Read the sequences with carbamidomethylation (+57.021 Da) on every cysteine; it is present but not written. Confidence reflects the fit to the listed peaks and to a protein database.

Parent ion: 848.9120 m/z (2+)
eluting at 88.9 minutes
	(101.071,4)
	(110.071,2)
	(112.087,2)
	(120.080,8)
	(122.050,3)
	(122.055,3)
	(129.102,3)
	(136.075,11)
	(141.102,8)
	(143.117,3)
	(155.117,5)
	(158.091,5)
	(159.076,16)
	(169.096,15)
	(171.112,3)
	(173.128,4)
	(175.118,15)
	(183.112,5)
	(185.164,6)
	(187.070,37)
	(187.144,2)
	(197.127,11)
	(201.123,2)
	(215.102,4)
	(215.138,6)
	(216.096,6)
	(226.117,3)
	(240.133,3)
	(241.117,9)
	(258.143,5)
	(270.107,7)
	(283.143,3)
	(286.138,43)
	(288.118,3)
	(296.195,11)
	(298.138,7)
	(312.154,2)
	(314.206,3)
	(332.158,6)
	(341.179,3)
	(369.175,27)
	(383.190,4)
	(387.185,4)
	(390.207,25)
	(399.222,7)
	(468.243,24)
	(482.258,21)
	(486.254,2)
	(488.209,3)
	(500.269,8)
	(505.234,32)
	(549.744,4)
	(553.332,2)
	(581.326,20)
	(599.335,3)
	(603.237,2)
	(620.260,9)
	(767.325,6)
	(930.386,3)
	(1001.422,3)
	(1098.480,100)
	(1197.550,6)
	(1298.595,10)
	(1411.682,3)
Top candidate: DAVITVPAYFN(deam)DSQR, 99%
Calculated monoisotopic mass: 1695.8104 Da
Error: -0.6 ppm
Matched intensity: 79%
Measured neutral mass: 1695.809 Da
Order taken from the database: D1-A2, S13-Q14
Fragment ions:
immonium Q: 101.071
immonium R-NH3: 112.087
immonium F: 120.080
immonium Y: 136.075
internal PA-CO: 141.102
internal AV-CO: 143.117
y1-NH3: 158.091
a2: 159.076
internal PA: 169.096
internal AV: 171.112
internal TV-CO: 173.128
y1: 175.118
internal TV-H2O: 183.112
b2: 187.070
internal IT-CO: 187.144
internal VP: 197.127
internal TV: 201.123
internal IT: 215.138
internal SQ: 216.096
a3: 258.143
b3: 286.138
internal VIT-H2O: 296.195
internal VIT: 314.206
internal PAY: 332.158
y3: 390.207
b4: 399.222
b5-H2O: 482.258
y4-NH3: 488.209
b5: 500.269
y4: 505.234
y9++: 549.744
b6-H2O: 581.326
b6: 599.335
y5-NH3: 603.237
y5: 620.260
y6: 767.325
y7: 930.386
y8: 1001.422
y9: 1098.480
y10: 1197.550
y11: 1298.595
y12: 1411.682

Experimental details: The sample was obtained from Brugia malayi. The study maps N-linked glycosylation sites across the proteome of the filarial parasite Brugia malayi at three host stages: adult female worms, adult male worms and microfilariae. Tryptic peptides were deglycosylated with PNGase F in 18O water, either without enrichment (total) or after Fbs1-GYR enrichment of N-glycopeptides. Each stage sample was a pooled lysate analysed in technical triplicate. Protease used: trypsin. Instrument used: Q Exactive. Fragmentation used: HCD.